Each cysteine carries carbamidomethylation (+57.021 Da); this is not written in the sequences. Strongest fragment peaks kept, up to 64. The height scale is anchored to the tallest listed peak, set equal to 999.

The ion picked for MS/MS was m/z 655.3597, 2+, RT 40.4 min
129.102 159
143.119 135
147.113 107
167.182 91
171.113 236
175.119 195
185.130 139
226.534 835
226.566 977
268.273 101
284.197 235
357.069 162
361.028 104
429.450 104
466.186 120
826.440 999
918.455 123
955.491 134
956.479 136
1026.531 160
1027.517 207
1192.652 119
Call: AVLAEPSQPEIR (0.90)
Modified residues: none | Theoretical neutral mass: 1308.7038 Da | Mass error: +0.8 ppm | Observed mass: 1308.705 Da | Stretches of unproven order: A1-V2, P6-I11
Annotation:
a2	143.119
b2	171.113
y1	175.119
b3	284.197
y7	826.440
y8	955.491
y9	1026.531

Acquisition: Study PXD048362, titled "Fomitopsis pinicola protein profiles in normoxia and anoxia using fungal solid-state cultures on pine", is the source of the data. Sample from Fomitopsis pinicola. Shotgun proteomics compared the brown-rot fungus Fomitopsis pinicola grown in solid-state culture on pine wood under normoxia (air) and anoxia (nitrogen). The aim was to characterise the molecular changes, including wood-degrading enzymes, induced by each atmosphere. Digest: trypsin. Data were collected on Orbitrap Exploris 480.